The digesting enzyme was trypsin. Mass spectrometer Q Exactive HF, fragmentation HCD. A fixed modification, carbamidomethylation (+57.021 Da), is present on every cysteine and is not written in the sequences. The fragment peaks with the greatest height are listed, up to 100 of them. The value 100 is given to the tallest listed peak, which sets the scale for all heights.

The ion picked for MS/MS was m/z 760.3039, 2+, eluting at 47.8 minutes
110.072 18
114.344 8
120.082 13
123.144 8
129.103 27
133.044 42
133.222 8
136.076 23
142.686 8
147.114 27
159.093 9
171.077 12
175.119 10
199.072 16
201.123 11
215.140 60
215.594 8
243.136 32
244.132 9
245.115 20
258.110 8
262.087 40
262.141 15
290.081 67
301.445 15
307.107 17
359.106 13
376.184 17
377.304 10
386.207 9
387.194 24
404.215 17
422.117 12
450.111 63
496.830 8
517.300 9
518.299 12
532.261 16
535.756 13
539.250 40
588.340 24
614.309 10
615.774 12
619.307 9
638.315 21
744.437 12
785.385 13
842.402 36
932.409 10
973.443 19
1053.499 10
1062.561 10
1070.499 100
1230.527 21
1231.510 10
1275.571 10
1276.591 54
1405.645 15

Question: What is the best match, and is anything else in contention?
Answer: CECPMGFVYNDK
Estimated confidence: near certain

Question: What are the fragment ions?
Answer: 120.082 imm. F | 129.103 y_1-H2O+ | 133.044 a_1+ | 136.076 imm. Y | 147.114 y_1+ | 244.132 y_2-H2O+ | 245.115 y_2-NH3+ | 262.087 a_2+ | 262.141 y_2+ | 290.081 b_2+ | 376.184 y_3+ | 422.117 a_3+ | 450.111 b_3+ | 532.261 internal PMGFV | 535.756 y_9++ | 539.250 y_4+ | 615.774 y_10++ | 638.315 y_5+ | 785.385 y_6+ | 842.402 y_7+ | 973.443 y_8+ | 1070.499 y_9+ | 1230.527 y_10+

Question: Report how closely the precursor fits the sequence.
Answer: Calc. m/z 760.3044, error -0.6 ppm.

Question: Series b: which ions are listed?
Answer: b2 and b3.

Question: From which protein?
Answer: Fibrillin-1 (fbn1, A0AC58HW06), residues 1832 to 1843.

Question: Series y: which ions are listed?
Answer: y1, y2, y3, y4, y5, y6, y7, y8, y9 and y10.